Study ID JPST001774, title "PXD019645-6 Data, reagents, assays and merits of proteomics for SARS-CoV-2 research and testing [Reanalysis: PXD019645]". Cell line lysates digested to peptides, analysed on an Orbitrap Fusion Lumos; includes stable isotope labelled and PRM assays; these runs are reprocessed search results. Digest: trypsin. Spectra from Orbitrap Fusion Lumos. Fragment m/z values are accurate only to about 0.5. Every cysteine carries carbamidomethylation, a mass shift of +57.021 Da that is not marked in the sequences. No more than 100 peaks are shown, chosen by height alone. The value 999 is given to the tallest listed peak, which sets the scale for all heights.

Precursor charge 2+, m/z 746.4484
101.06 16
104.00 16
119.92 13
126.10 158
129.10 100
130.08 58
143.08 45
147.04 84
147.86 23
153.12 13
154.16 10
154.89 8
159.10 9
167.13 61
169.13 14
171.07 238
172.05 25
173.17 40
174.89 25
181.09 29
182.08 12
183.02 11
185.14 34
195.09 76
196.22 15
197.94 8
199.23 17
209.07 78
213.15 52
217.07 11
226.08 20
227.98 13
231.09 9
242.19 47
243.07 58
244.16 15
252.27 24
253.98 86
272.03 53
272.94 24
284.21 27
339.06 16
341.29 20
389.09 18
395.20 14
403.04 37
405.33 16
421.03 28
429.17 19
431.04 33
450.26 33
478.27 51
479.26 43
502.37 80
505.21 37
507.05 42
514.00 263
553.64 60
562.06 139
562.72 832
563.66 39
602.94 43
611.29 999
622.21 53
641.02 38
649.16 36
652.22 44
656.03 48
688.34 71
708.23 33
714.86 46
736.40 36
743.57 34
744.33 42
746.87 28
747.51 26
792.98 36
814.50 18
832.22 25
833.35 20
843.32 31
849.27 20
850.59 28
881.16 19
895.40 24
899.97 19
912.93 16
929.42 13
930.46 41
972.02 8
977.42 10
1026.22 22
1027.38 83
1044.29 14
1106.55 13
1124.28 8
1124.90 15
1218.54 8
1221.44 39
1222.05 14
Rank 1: VATPPPSVLQLNKK, probability 0.99
PTMs: none
Chemical formula: C68H118N18O19
Mass error: +0.1 ppm
Explained intensity: 50%
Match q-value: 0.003
Measured neutral mass: 1490.882 Da
Order taken from the database: V1-A2, P6-V8, L9-Q10, L11-K13
Peak identities: 129.10 (y1-18); 143.08 (a2); 147.04 (y1); 171.07 (b2); 253.98 (b3-18); 272.03 (b3); 341.29 (a4); 502.37 (y4); 514.00 (y9^2); 562.72 (y10^2); 611.29 (y11^2); 743.57 (y6)